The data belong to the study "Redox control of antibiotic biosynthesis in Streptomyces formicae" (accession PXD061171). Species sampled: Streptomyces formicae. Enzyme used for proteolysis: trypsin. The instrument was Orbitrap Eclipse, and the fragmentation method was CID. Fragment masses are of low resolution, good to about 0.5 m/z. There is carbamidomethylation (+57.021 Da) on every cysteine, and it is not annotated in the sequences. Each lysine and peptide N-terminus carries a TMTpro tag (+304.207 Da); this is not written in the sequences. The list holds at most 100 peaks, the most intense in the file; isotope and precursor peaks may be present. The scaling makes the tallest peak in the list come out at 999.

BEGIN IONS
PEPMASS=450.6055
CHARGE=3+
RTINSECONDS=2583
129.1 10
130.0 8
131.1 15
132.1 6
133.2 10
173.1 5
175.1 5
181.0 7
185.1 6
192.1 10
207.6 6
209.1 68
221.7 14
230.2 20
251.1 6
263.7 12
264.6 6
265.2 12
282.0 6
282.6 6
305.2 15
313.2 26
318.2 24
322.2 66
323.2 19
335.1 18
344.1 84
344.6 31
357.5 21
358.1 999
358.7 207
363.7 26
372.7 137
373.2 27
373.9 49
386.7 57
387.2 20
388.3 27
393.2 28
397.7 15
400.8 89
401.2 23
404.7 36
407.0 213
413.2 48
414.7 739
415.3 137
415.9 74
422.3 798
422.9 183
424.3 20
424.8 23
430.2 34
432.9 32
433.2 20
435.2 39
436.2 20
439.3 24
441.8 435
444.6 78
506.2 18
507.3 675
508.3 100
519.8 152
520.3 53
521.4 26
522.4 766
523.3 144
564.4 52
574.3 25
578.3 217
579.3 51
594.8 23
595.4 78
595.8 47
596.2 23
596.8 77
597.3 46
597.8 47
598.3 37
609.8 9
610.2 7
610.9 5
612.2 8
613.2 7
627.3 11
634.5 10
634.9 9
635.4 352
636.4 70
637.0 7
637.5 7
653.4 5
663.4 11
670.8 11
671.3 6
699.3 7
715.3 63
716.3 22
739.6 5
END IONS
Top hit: SDAHLAK [95%]
Modifications: only the fixed ones | Elemental formula: C47[13C]14H102N12[15N]4O17 | Bond coverage: 4 of 6 | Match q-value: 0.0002 | From protein: Methylmalonyl-CoA mutase (KY5_0405, A0A291Q1M1) | Residues: 486-492 | Organism: Streptomyces formicae
Annotation: y2 522.4, y3 635.4, y4^2 386.7, y5^2 422.3, b2 507.3, b3 578.3, b4 715.3, b4^2 358.1, b5^2 414.7, b2 13C 508.3, y2 13C 523.3, b3 13C 579.3, y3 13C 636.4, b4 13C 716.3